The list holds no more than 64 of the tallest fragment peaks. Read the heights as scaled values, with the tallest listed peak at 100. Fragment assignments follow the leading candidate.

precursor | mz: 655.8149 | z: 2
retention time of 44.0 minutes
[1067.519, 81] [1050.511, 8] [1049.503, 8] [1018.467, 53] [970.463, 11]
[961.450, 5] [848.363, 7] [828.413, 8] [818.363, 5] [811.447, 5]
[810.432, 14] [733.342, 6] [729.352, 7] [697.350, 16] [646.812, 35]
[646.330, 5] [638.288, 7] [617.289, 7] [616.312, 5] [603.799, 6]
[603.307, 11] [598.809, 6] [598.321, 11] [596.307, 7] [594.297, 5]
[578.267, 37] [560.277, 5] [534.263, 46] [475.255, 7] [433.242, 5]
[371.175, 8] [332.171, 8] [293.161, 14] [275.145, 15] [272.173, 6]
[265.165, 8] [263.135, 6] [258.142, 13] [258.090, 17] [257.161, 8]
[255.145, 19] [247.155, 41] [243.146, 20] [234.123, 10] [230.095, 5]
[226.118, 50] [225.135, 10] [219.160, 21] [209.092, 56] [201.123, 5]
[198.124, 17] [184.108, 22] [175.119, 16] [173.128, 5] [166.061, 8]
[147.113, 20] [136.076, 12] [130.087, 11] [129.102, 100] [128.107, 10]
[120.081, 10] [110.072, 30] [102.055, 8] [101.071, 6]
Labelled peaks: 147.113 is y1, 475.255 is y4, 733.342 is y6, 848.363 is y7, 961.450 is y8, 1018.467 is y9, 578.267 is y10(2+), 293.161 is b2, 129.102 is y1-H2O, 130.087 is y1-NH3, 257.161 is y2-H2O, 258.142 is y2-NH3, 332.171 is b3-H2O, 560.277 is b5-H2O, 818.363 is b7-H2O, 128.107 is a1, 265.165 is a2, 646.812 is precursor-H2O(2+), 101.071 is Imm-Q, 102.055 is Imm-E, 110.072 is Imm-H
Leading candidate: [Acetyl]-LHGLDEEAEQK
Estimated confidence: likely
Observed mass: 1309.615 Da

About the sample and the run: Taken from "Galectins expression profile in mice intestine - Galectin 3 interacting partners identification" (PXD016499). The origin of the sample is Mus musculus. The sample: strain: C57BL/6; material: jejunum enterocytes. Proteolysis: trypsin. The fragmentation method was HCD.